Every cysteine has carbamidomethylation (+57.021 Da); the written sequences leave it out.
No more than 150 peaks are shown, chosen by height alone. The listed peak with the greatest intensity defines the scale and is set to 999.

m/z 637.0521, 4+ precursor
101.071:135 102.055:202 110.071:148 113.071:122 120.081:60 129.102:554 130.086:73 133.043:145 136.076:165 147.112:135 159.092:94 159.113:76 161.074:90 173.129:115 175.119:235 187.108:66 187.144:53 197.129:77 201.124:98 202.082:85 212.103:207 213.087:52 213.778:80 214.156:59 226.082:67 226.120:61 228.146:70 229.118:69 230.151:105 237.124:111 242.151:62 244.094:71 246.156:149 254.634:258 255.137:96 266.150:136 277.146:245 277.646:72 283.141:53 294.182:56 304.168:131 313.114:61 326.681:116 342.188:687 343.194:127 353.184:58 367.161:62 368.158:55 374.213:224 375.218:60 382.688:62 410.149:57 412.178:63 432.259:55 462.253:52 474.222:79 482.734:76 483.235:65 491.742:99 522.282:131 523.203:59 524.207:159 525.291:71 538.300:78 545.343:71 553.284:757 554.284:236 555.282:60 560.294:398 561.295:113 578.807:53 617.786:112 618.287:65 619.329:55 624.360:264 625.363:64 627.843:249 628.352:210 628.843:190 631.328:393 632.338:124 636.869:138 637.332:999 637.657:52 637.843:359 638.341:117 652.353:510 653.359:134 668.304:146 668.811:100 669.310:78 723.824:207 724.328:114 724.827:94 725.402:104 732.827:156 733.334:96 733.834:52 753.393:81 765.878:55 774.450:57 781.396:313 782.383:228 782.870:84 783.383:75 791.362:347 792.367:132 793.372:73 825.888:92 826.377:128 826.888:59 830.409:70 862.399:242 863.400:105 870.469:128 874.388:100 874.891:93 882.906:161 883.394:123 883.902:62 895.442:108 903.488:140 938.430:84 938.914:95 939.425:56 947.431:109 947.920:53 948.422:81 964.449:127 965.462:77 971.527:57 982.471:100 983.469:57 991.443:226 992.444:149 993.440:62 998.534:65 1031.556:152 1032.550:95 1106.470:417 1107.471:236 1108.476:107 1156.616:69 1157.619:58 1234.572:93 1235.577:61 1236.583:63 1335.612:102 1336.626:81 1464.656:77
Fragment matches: nothing assigned
Plausible peptides: no confident match

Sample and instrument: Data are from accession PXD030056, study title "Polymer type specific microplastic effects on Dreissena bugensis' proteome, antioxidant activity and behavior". Taxon: Dreissena rostriformis bugensis. Sample conditions: material: digestive gland. Digestion was done with trypsin. Run on Q Exactive HF-X.